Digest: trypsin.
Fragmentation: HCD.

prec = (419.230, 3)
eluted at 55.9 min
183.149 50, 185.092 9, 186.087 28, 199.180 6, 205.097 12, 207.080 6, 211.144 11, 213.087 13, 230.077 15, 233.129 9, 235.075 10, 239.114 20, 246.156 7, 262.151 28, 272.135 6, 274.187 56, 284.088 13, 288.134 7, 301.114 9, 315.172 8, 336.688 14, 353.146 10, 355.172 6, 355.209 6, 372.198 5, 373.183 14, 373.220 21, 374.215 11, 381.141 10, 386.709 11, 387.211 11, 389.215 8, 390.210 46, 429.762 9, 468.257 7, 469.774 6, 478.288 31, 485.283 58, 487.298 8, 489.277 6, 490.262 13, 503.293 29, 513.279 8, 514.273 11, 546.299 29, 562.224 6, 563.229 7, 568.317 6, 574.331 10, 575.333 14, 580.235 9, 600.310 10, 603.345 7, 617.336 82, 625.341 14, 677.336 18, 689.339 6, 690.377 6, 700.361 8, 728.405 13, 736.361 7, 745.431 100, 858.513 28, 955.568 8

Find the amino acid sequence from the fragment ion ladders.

A precursor at m/z 419.230 with charge 3+ means a neutral mass of 1254.668 Da.

y ladder, read from the C-terminal end, beginning with water plus a proton (19.018):
y2 262.151: +243.133 = possibly D + K, or R + S (order not shown)
y3 390.210: +128.059 = Q
y4 503.293: +113.083 = L/I
y5 617.336: +114.043 = N
y6 745.431: +128.095 = K
y7 858.513: +113.082 = L/I
y8 955.568: +97.055 = P
Mass difference, last y ion to MH+: 300.11 = possibly H + Y, or N + W (order not shown)

Here is the b series, read from the N-terminus and starting from a proton (1.007):
b2 186.087: +185.080 = possibly A + N, or G + Q (order not shown)
b3 301.114: +115.027 = D

From these steps alone: {185.080}DPLKNLQ{243.133}. Read L as L or I.

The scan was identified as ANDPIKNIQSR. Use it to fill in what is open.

The gap of 185.080 is AN, calculated 185.080.
The gap of 243.133 is SR, calculated 243.133.
The whole peptide comes to 1254.668 Da, against 1254.668 measured.

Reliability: firm
Labelled peaks:
262.151: y2
390.210: y3
503.293: y4
617.336: y5
745.431: y6
373.220: y6^2
858.513: y7
429.762: y7^2
955.568: y8
478.288: y8^2
186.087: b2
301.114: b3
372.198: y3-H2O
373.183: y3-NH3
485.283: y4-H2O
600.310: y5-NH3
728.405: y6-NH3
469.774: y8-NH3^2
284.088: b3-NH3
381.141: b4-NH3
736.361: b7-NH3
183.149: PI-CO internal
185.092: DP-CO internal
211.144: PI internal
213.087: DP internal
230.077: ND internal
Looks chimeric with: HTPEDVSLQAR, charge 3, m/z 418.21; its peaks: b2 239.114, y2 246.156, y3 374.215, y4 487.298, y5 574.331, b5 580.235